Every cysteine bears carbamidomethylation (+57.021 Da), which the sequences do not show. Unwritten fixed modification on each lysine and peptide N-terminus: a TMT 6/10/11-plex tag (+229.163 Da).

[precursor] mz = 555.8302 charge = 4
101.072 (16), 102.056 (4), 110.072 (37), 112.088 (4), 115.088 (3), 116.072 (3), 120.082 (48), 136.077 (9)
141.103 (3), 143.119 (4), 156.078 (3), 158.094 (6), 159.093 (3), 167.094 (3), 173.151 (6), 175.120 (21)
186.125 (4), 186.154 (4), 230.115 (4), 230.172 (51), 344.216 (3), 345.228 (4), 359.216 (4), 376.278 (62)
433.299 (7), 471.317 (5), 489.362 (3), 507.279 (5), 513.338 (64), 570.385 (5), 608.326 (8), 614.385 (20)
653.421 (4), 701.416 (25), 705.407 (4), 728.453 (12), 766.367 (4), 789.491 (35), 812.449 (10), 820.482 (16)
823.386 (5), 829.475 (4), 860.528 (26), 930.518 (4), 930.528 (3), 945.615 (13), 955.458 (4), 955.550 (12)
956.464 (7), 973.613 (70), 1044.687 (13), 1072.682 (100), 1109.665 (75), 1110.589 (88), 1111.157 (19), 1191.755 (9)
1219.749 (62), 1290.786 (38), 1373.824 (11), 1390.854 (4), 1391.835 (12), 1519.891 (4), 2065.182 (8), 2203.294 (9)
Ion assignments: imm. Q = 101.072 | imm. H = 110.072 | imm. F = 120.082 | int. TQ = 230.115 | whole tag = 230.172 | y_1 = 376.278 | y_2 = 513.338 | y_3 = 614.385 | y_4 = 701.416 | b_3 = 789.491 | y_5-NH3 = 812.449 | y_5 = 829.475 | b_4 = 860.528 | y_6 = 930.518 | a_5 = 945.615 | b_5 = 973.613 | a_6 = 1044.687 | b_6 = 1072.682 | a_7 = 1191.755 | b_7 = 1219.749 | b_8 = 1290.786 | b_9-H2O = 1373.824 | b_9 = 1391.835 | b_10 = 1519.891
Proposed peptide: SKDALVFATQSTHK [very high]
Modified residues: only the fixed ones
Molecular formula: C91[13C]12H169N22[15N]3O28
Calculated monoisotopic mass: 2219.2883 Da
Cleavages seen: 11 of 13
Organism: Cupriavidus necator
Neutral mass: 2219.292 Da

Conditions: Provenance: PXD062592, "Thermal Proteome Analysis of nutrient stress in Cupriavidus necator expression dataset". Origin (species): Cupriavidus necator H16. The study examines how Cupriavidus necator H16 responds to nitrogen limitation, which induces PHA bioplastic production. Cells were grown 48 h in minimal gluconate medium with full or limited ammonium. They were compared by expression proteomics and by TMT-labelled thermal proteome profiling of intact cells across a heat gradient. Recorded for this sample: strain: H16; material: cells. Peptides were produced with trypsin as the protease. MS/MS acquired on Q Exactive. Fragment peaks have been charge-reduced to 1+ wherever their charge could be determined.